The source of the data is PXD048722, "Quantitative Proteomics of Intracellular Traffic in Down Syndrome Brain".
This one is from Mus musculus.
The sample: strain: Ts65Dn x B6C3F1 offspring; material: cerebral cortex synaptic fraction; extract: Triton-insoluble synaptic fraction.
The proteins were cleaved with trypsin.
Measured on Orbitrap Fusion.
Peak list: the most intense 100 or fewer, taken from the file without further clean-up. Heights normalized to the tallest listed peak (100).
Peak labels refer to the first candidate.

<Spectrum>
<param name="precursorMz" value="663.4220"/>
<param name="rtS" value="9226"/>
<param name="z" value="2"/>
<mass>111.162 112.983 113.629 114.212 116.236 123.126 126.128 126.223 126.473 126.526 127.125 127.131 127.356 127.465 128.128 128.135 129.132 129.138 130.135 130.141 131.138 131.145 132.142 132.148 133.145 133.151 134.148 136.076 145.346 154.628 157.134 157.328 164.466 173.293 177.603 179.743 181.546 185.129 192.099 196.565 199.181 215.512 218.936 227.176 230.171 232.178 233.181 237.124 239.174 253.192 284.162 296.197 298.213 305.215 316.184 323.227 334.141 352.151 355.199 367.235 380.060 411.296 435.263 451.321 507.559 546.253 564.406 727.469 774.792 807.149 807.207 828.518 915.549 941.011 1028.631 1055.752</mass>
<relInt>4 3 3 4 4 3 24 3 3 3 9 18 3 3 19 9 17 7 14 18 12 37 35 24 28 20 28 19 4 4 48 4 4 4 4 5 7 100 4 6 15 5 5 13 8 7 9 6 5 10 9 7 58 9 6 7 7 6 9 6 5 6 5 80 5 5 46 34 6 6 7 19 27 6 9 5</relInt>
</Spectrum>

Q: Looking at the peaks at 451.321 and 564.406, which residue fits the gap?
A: Observed difference: 113.085. Matching residue: leucine or isoleucine (L/I). Residue mass: 113.084.

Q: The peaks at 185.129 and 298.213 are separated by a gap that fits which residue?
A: Subtraction gives 113.084, which matches the residue mass of leucine or isoleucine (L/I) (113.084).

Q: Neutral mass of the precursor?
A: 1324.829 Da, i.e. (m/z − 1.00728) × 2.

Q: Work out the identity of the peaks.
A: 126.128 = reporter ion, 127.125 = reporter ion, 127.131 = reporter ion, 128.128 = reporter ion, 128.135 = reporter ion, 129.132 = reporter ion, 129.138 = reporter ion, 130.135 = reporter ion, 130.141 = reporter ion, 131.138 = reporter ion, 131.145 = reporter ion, 132.142 = reporter ion, 132.148 = reporter ion, 133.145 = reporter ion, 133.151 = reporter ion, 134.148 = reporter ion, 136.076 = imm(Y), 157.134 = a2, 185.129 = b2, 199.181 = internal-LL-CO, 227.176 = internal-LL, 298.213 = b3, 305.215 = cleaved tag, 334.141 = internal-STY-H2O, 352.151 = internal-STY, 411.296 = b4, 451.321 = y1, 564.406 = y2, 727.469 = y3, 828.518 = y4, 915.549 = y5, 1028.631 = y6

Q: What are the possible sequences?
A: ALLLSTYIK[TMTpro] (0.99)

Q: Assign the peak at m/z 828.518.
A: The ion y4 gives the peak at m/z 828.518; it corresponds to the last 4 residues (TYIK), charge 1+.

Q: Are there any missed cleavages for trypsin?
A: The peptide contains none.

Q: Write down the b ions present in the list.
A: b2, b3 and b4.